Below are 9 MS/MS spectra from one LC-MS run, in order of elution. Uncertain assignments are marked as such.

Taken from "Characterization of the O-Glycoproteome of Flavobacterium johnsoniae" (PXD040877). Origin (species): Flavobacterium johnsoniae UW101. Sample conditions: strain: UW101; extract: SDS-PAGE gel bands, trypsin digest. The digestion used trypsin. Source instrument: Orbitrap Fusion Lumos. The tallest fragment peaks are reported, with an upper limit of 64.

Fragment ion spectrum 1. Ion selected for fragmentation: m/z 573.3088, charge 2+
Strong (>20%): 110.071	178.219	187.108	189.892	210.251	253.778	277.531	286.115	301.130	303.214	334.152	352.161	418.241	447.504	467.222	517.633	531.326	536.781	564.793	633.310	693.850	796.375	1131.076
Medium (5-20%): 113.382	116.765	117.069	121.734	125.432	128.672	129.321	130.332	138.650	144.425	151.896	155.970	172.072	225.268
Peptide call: NGNNTILDRK picked at isotope +1
Probability correct: 75%
Annotation: 303.21 [y2+], 418.24 [y3+], 531.33 [y4+], 172.07 [b2+], 286.12 [b3+]

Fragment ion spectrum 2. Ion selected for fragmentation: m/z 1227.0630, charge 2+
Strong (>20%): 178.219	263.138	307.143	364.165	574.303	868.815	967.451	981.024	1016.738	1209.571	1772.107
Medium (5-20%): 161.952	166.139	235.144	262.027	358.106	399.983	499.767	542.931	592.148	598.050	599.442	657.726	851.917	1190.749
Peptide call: YVYETEN(deam)GKSSGVATYEPLGC(cam)K
Probability correct: 60%
Annotation: 307.14 [y2+], 364.17 [y3+], 574.30 [y5+], 967.45 [y8+], 263.14 [b2+], 235.14 [a2+]

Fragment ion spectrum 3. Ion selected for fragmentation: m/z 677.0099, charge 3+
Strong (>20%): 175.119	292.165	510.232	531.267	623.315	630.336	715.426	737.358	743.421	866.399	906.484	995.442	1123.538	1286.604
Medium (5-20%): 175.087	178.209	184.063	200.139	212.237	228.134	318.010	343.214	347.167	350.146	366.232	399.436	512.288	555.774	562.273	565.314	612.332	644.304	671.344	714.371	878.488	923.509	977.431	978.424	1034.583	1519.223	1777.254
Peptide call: (ac)-RFNAVIYKEENLYGDR
Probability correct: 75%
Annotation: 175.12 [y1+], 347.17 [y3+], 510.23 [y4+], 623.32 [y5+], 737.36 [y6+], 866.40 [y7+], 995.44 [y8+], 1123.54 [y9+], 562.27 [y9++], 1286.60 [y10+], 531.27 [b4+], 630.34 [b5+], 743.42 [b6+], 906.48 [b7+], 1034.58 [b8+], 977.43 [y8-H2O+], 978.42 [y8-NH3+], 612.33 [b5-H2O+], 715.43 [a6+], 878.49 [a7+], 200.14 [int. NL-CO], 228.13 [int. NL], 292.17 [int. YK]

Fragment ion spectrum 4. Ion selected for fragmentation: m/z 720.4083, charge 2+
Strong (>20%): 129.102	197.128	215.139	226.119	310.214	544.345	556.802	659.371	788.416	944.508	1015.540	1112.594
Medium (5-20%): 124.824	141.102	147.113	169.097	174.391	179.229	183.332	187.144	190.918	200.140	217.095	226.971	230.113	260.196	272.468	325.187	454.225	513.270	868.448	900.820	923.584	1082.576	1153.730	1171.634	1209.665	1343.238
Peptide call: ITIPAGVEN(deam)GQVIK
Probability correct: 99%
Annotation: 147.11 [y1+], 260.20 [y2+], 544.35 [y5+], 659.37 [y6+], 788.42 [y7+], 944.51 [y9+], 1015.54 [y10+], 1112.59 [y11+], 556.80 [y11++], 215.14 [b2+], 129.10 [y1-H2O+], 197.13 [b2-H2O+], 310.21 [b3-H2O+], 187.14 [a2+], 141.10 [int. PA-CO], 169.10 [int. PA], 226.12 [int. PAG], 325.19 [int. PAGV]

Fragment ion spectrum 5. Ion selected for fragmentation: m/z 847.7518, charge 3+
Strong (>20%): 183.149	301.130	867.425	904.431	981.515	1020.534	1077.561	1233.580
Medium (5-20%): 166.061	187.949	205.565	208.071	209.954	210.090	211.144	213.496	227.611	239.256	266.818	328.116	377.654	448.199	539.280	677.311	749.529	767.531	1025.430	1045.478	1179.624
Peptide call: YHFQTLNLSEETPLSNTTMSVK picked at isotope +1
Probability correct: 90%
Annotation: 867.43 [y8+], 1077.56 [y10+], 539.28 [y10++], 301.13 [b2+], 448.20 [b3+], 677.31 [b5+], 904.43 [b7+], 1233.58 [b10+], 183.15 [int. PL-CO], 211.14 [int. PL]

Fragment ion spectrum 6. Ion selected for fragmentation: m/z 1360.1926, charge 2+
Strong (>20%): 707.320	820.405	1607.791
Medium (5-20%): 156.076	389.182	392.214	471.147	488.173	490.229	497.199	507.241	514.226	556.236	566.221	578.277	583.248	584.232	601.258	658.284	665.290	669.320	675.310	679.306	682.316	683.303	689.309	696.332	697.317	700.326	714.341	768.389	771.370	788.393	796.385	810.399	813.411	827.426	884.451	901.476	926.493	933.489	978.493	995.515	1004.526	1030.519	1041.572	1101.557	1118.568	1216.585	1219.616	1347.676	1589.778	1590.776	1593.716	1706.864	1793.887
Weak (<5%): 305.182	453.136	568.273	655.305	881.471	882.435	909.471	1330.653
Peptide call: ILSN(deam)GNNLVSVPYQTNALIEADSTGK
Probability correct: 75%
Competing matches: ILSNGN(deam)NLVSVPYQTNALIEADSTGK (10%); ILSNGNN(deam)LVSVPYQTNALIEADSTGK (10%)
The fragments leave the site open.
Annotation (top candidate): 305.18 [y3+], 392.21 [y4+], 507.24 [y5+], 578.28 [y6+], 707.32 [y7+], 820.41 [y8+], 933.49 [y9+], 1004.53 [y10+], 1118.57 [y11+], 1219.62 [y12+], 1347.68 [y13+], 1607.79 [y15+], 1706.86 [y16+], 1793.89 [y17+], 714.34 [b7+], 827.43 [b8+], 926.49 [b9+], 689.31 [y7-H2O+], 1330.65 [y13-NH3+], 1589.78 [y15-H2O+], 1590.78 [y15-NH3+], 696.33 [b7-H2O+], 697.32 [b7-NH3+], 810.40 [b8-NH3+], 909.47 [b9-NH3+], 995.52 [b10-H2O+], 389.18 [int. PYQ], 490.23 [int. PYQT], 675.31 [int. PYQTNA]

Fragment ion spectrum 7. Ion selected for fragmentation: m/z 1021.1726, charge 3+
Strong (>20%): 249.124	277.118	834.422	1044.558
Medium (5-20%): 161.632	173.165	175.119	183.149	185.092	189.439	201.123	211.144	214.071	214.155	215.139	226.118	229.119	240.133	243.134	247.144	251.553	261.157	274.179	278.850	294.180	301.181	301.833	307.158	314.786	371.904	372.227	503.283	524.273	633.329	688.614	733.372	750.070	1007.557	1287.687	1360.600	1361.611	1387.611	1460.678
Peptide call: FESAVEDQKYYVSDLEIPLTTEGLADK picked at isotope +1
Probability correct: 60%
Annotation: 503.28 [y5+], 733.37 [y7+], 834.42 [y8+], 1044.56 [y10+], 277.12 [b2+], 1360.60 [b11+], 249.12 [a2+], 1361.61 [b11+ M+1]

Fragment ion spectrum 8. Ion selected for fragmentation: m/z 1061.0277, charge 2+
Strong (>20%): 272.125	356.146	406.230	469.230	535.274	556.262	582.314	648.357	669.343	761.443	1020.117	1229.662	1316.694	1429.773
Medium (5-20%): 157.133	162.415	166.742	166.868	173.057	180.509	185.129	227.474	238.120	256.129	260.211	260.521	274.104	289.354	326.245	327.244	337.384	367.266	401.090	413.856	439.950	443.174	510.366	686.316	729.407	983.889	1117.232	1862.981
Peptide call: DGVASTC(cam)ISPEEIIIEGTTK picked at isotope +1
Probability correct: 90%
Annotation: 406.23 [y4+], 535.27 [y5+], 648.36 [y6+], 761.44 [y7+], 1229.66 [y11+], 1316.69 [y12+], 1429.77 [y13+], 173.06 [b2+], 272.13 [b3+], 356.15 [int. PEE], 469.23 [int. PEEI], 582.31 [int. PEEII]

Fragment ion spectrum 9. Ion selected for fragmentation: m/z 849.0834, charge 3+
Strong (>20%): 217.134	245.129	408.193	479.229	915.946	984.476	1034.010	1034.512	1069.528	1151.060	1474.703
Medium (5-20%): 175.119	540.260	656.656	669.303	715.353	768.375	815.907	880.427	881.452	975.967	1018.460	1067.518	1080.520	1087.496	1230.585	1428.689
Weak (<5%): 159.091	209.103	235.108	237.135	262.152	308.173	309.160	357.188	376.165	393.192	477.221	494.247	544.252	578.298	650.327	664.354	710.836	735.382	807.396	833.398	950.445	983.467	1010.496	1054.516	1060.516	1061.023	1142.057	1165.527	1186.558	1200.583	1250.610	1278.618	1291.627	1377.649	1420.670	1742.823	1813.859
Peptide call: (+26)-AFYAVHAERPFYGELVEFMSR
Probability correct: 90%
Annotation: 175.12 [y1+], 262.15 [y2+], 393.19 [y3+], 540.26 [y4+], 669.30 [y5+], 768.38 [y6+], 881.45 [y7+], 1010.50 [y8+], 1067.52 [y9+], 1230.59 [y10+], 1377.65 [y11+], 1474.70 [y12+], 815.91 [y13++], 880.43 [y14++], 915.95 [y15++], 984.48 [y16++], 1034.01 [y17++], 1069.53 [y18++], 1151.06 [y19++], 245.13 [b2+], 408.19 [b3+], 479.23 [b4+], 578.30 [b5+], 715.35 [b6+], 376.17 [y3-NH3+], 807.40 [y13-NH3++], 1742.82 [y14-NH3+], 1813.86 [y15-NH3+], 975.97 [y16-NH3++], 1060.52 [y18-H2O++], 1061.02 [y18-NH3++], 1142.06 [y19-H2O++], 1054.52 [b9-NH3+], 217.13 [a2+], 209.10 [int. HA], 235.11 [int. YA], 237.14 [int. VH], 308.17 [int. AVH], 357.19 [int. AER], 494.25 [int. HAER], 1034.51 [y17++ M+1]